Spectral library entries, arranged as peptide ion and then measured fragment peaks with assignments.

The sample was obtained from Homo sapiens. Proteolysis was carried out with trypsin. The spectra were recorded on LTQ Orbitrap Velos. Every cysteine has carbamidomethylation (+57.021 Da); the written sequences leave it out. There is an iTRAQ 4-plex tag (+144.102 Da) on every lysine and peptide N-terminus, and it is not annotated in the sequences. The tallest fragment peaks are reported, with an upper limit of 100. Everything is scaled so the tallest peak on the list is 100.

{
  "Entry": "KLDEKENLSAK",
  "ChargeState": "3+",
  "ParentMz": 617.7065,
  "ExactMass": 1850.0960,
  "peak_list": [[110.071,4],[126.150,1],[145.108,9,"tag ion"],[145.117,2],[163.118,6],[175.120,2],[188.047,1],[226.123,2],[228.184,3],[291.215,26,"y1"],[323.213,5,"b3^2+"],[362.252,16,"y2"],[387.735,1,"b4^2+"],[388.228,2],[391.495,2],[402.247,4,"internal EK"],[417.308,5,"b1"],[421.737,1],[444.480,2],[444.550,2],[445.756,15],[449.285,30,"y3"],[466.530,1],[474.190,1],[501.320,2],[509.835,5],[523.336,2],[523.833,14,"b5^2+"],[530.388,3,"b2"],[531.283,2,"internal EKE"],[538.322,3],[539.331,23,"y7^2+"],[547.422,3],[562.369,15,"y4"],[569.333,2],[569.676,6],[574.356,9],[587.362,4],[588.356,17,"b6^2+"],[594.335,3],[594.846,25,"y8-H2O^2+"],[596.328,1],[597.378,2],[602.852,5],[603.353,7],[603.851,65,"y8^2+"],[606.026,2],[611.039,2],[611.367,7],[611.704,17,"precursor-H2O^3+"],[612.033,36,"precursor-NH3^3+"],[629.867,1],[631.372,2],[634.736,2],[637.361,2],[643.419,3],[644.431,4],[644.878,5],[645.346,18],[645.434,43],[645.875,19],[659.390,3,"y5-NH3"],[661.368,10,"y9^2+"],[676.410,16,"y5"],[687.430,2],[687.920,12],[701.413,2],[701.917,14,"b8^2+"],[708.916,2],[717.399,2],[717.908,13,"y10^2+"],[731.435,3],[736.436,7,"b9-H2O^2+"],[736.925,6,"b9-NH3^2+"],[745.434,4,"b9^2+"],[745.937,4,"b9^2+ M+1"],[771.929,2],[772.447,1,"b10-NH3^2+"],[774.463,8,"b4"],[779.159,2],[780.952,4,"b10^2+"],[781.972,2],[787.446,3,"y6-H2O"],[789.964,6],[790.946,2],[805.458,9,"y6"],[845.000,6],[845.500,10],[853.002,10],[853.504,19],[853.697,2],[854.005,100],[856.034,2],[858.984,2],[902.557,2],[933.550,2],[1044.588,2],[1201.505,1],[1290.710,3],[1601.969,2]]
}
P(correct): 0.99